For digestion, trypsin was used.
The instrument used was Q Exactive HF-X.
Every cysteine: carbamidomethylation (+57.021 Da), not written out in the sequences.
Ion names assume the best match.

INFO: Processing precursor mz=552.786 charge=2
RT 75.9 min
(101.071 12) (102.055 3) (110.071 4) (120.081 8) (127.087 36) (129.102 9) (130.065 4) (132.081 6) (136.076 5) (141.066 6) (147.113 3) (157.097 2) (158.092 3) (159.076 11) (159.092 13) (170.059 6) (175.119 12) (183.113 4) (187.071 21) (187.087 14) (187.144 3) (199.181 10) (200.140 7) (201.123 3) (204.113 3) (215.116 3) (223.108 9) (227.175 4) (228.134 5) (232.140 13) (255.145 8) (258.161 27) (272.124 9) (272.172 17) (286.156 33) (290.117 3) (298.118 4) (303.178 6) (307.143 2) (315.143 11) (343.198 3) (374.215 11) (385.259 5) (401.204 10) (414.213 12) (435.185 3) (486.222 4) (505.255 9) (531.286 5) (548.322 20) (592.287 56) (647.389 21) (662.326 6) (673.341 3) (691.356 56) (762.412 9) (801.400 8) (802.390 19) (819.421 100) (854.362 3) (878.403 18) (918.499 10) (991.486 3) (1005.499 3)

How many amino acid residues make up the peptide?
The peptide is 10 residues long.

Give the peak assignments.
175.119 y1 +R, 272.172 y2 +P, 385.259 y3 +I, 548.322 y4 +Y, 647.389 y5 +V, 762.412 y6 +D, 819.421 y7 +G, 918.499 y8 +V, 187.071 b2 +GE, 158.092 y1-NH3, 255.145 y2-NH3, 531.286 y4-NH3, 159.076 a2, 272.124 int VGD, 435.185 int GDVY, 102.055 E immonium, 136.076 Y immonium

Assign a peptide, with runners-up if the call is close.
GEVGDVYIPR
Match confidence: near certain
Runners-up: none

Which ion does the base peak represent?
The m/z 819.421 peak is y7, meaning the last 7 residues (GDVYIPR), charge 1+.

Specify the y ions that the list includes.
y1, y2, y3, y4, y5, y6, y7 and y8.

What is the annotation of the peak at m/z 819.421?
Peak m/z 819.421 -> y7: the last 7 residues (GDVYIPR), charge 1+.